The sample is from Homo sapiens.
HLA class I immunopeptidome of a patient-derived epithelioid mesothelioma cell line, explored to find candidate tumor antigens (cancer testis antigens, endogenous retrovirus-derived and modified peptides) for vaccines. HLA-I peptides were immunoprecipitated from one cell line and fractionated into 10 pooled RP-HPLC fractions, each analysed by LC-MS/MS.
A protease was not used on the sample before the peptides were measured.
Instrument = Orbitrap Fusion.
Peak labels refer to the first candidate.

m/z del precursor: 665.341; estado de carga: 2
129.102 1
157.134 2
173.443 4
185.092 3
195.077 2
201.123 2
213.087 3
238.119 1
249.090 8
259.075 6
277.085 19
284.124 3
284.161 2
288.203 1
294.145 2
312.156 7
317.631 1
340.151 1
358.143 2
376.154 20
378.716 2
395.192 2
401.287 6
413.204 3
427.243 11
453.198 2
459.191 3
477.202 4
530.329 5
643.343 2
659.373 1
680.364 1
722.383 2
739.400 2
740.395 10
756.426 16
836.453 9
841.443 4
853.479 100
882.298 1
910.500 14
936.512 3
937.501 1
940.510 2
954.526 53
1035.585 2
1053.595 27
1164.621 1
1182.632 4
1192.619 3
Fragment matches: 288.203 [y2]; 401.287 [y3]; 530.329 [y4]; 659.373 [y5]; 756.426 [y6]; 378.716 [y6(2+)]; 853.479 [y7]; 427.243 [y7(2+)]; 954.526 [y8]; 1053.595 [y9]; 1182.632 [y10]; 277.085 [b2]; 376.154 [b3]; 477.202 [b4]; 739.400 [y6-NH3]; 836.453 [y7-NH3]; 936.512 [y8-H2O]; 937.501 [y8-NH3]; 1035.585 [y9-H2O]; 1164.621 [y10-H2O]; 213.087 [b2-CH4SO]; 259.075 [b2-H2O]; 312.156 [b3-CH4SO]; 358.143 [b3-H2O]; 413.204 [b4-CH4SO]; 459.191 [b4-H2O]; 249.090 [a2]; 201.123 [internal VT]; 453.198 [internal PPEE]; 722.383 [internal PPEELR]
Sequences that fit:
1. M[Oxidation]EVTPPEELRL - 99%
Formula: C57H96N14O20S | Share of listed intensity explained: 84% | Cleavages seen: 9 of 10 | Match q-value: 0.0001 | Organism: Homo sapiens | Neutral mass: 1328.667 Da | Order not shown by the fragments: R10-L11